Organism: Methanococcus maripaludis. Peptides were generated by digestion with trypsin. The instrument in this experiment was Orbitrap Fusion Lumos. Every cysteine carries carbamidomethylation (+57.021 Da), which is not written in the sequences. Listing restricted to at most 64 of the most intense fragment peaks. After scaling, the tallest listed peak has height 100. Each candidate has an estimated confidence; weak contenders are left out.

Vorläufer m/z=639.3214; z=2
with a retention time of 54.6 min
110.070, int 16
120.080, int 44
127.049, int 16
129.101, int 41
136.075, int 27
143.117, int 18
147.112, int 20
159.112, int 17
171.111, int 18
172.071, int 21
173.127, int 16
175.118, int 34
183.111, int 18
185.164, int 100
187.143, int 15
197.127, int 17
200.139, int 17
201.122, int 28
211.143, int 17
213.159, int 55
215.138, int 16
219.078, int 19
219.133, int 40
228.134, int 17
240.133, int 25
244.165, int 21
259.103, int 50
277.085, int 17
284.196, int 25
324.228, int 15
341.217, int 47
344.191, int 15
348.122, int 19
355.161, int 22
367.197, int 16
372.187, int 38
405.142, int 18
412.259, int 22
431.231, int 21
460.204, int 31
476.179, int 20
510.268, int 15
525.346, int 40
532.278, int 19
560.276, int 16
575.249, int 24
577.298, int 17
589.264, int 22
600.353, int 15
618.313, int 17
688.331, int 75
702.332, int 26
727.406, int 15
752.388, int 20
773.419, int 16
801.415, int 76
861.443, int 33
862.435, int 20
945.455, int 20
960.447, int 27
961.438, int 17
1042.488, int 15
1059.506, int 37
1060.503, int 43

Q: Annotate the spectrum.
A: 219.133 is y2, 213.159 is b2, 284.196 is b3, 431.231 is b4, 560.276 is b5, 688.331 is b6, 801.415 is b7, 1059.506 is b10, 201.122 is y2-H2O, 372.187 is y4-H2O, 460.204 is y5-NH3, 1042.488 is b10-NH3, 185.164 is a2, 532.278 is a5, 773.419 is a7, 259.103 is int(SGN), 348.122 is int(AM[Oxidation]E), 405.142 is int(M[Oxidation]EQ), 476.179 is int(AM[Oxidation]EQ), 1060.503 is b10 isotope

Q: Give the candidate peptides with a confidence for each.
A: IVAM[Oxidation]EQISGNLS [99%]

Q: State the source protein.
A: Methanogen extracellular protein (TIGR04279 family) (HNP95_001237, A0A7J9PUG4), residues 644 to 655 (not unique: other genes encoding it, 1).